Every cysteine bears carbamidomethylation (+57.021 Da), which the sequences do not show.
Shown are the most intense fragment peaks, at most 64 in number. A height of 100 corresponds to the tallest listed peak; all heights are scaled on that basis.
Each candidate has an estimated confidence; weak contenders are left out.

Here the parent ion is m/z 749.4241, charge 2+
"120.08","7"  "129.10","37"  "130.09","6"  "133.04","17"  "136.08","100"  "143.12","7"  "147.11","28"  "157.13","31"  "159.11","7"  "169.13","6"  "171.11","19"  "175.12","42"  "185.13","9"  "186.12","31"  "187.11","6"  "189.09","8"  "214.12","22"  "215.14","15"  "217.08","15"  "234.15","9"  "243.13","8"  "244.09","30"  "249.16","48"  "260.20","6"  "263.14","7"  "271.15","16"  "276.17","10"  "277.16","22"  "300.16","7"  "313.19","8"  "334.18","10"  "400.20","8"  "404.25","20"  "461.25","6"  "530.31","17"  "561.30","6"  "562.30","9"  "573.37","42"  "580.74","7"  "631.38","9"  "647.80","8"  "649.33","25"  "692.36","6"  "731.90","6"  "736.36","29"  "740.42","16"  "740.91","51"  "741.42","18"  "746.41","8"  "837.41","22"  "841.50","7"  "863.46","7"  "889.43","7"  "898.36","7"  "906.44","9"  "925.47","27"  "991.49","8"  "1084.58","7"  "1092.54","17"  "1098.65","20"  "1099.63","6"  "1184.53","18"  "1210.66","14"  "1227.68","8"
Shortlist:
1. NREPVTLDTLAIR, probability 90%
Chemical formula: C64H112N20O21
Calculated monoisotopic mass: 1496.8311 Da
Mass error: +1.7 ppm
Share of listed intensity explained: 24%
From protein: Small nuclear ribonucleoprotein Sm D1 (TRIADDRAFT_55621, B3RVE2)
Neutral mass: 1496.834 Da
Peak identities:
| m/z | ion |
|---|---|
| 740.91 | parent-NH3++ |
| 573.37 | y5 |
| 175.12 | y1 |
| 925.47 | b8 |
| 1098.65 | y10 |
| 271.15 | b2 |
| 740.42 | parent-H2O++ |
| 1210.66 | b11 |
| 400.20 | b3 |
| 1227.68 | y11 |
| 561.30 | b10-H2O++ |

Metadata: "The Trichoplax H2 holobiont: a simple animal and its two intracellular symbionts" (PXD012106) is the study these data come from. The sample comes from Trichoplax sp. H2. Sample conditions: material: whole animals. The protease here was trypsin. Instrument used: Q Exactive. Fragmentation used: HCD.